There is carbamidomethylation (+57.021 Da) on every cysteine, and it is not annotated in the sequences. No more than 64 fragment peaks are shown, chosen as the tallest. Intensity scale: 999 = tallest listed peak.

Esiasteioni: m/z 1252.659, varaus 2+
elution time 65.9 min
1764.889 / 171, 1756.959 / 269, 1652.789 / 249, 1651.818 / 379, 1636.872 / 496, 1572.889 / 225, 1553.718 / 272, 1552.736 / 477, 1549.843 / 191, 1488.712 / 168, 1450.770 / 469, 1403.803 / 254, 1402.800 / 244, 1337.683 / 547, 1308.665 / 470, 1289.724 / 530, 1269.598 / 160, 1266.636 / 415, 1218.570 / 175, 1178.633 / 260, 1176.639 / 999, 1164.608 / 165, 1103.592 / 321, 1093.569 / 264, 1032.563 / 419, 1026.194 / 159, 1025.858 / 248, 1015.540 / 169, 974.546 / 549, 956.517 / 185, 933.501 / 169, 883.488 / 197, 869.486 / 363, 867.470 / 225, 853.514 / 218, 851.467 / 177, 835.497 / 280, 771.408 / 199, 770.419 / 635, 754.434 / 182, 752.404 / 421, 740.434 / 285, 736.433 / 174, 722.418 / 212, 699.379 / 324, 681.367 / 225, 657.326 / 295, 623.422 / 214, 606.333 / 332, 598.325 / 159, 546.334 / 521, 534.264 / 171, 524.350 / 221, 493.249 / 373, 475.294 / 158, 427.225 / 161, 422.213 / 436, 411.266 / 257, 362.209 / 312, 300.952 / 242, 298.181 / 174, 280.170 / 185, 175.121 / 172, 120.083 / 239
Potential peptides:
1) VTEPVTLLVDEGSASASEILAGAM(+15.99)K: 90%
PTMs: oxidation on M24; Calculated mass: 2503.2727 Da; Backbone bonds with an ion: 10 of 24; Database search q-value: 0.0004; Protein's organism: Carnobacterium maltaromaticum; Stretches of unproven order: V1-P4, V5-L7, D10-E11, G12-S13, S15-I19, G22-K25
Assigned peaks: 280.170 is int. PVT-H2O, 298.181 is int. PVT, 411.266 is int. PVTL, 422.213 is y4+, 427.225 is b4+, 493.249 is y5+, 524.350 is int. PVTLL, 606.333 is y6+, 623.422 is int. PVTLLV, 722.418 is b7-H2O+, 740.434 is b7+, 835.497 is b8-H2O+, 853.514 is b8+, 1093.569 is y11+, 1164.608 is y12+, 1178.633 is b11-H2O+, 1308.665 is y14+, 1552.736 is y16+, 1651.818 is y17+, 1764.889 is y18+

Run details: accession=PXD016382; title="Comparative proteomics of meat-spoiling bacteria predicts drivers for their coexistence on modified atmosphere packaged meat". Experimental condition: material: bacterial cells; medium: meat simulation medium; time: exponential growth phase. Digestion enzyme: trypsin. Acquired on Q Exactive HF-X with HCD.